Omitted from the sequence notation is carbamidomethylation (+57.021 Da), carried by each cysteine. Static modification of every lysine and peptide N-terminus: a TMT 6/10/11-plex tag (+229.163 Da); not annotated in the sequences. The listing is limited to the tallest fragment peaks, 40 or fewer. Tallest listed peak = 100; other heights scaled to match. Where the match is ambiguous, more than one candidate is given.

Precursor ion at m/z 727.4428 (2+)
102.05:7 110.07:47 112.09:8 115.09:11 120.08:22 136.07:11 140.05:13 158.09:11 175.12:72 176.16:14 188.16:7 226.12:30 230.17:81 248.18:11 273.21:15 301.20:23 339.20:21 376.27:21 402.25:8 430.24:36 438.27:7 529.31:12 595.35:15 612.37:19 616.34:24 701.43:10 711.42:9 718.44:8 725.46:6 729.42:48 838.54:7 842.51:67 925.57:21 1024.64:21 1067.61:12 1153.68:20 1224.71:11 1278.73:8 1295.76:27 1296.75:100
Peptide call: AEVSLLPQLVR (probable)
Mods: only the fixed ones
Monoisotopic mass: 1452.8867 Da
Matched intensity: 67%
Protein: Glycine--tRNA ligase (NEMVEDRAFT_v1g162025, A7RRU7)
Organism: Nematostella vectensis
Measured neutral mass: 1452.871 Da
Matched peaks:
102.05 7 imm E
110.07 47 n/a
112.09 8 imm R-NH3
115.09 11 n/a
120.08 22 n/a
136.07 11 n/a
140.05 13 n/a
158.09 11 y1-NH3
175.12 72 y1
176.16 14 n/a
188.16 7 n/a
226.12 30 internal PQ
230.17 81 intact tag
248.18 11 n/a
273.21 15 a1
301.20 23 b1
339.20 21 internal LPQ
376.27 21 n/a
402.25 8 a2
430.24 36 b2
438.27 7 internal PQLV
529.31 12 b3
595.35 15 y5-NH3
612.37 19 y5
616.34 24 b4
701.43 10 a5
711.42 9 b5-H2O
718.44 8 p-H2O^2
725.46 6 y6
729.42 48 b5
838.54 7 y7
842.51 67 b6
925.57 21 y8
1024.64 21 y9
1067.61 12 b8
1153.68 20 y10
1224.71 11 n/a
1278.73 8 n/a
1295.76 27 n/a
1296.75 100 n/a

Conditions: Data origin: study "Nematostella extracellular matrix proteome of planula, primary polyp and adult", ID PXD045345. Sample species: Nematostella vectensis. The sample: material: decellularized mesoglea (extracellular matrix). The peptides result from digestion with trypsin. Instrument | Q Exactive.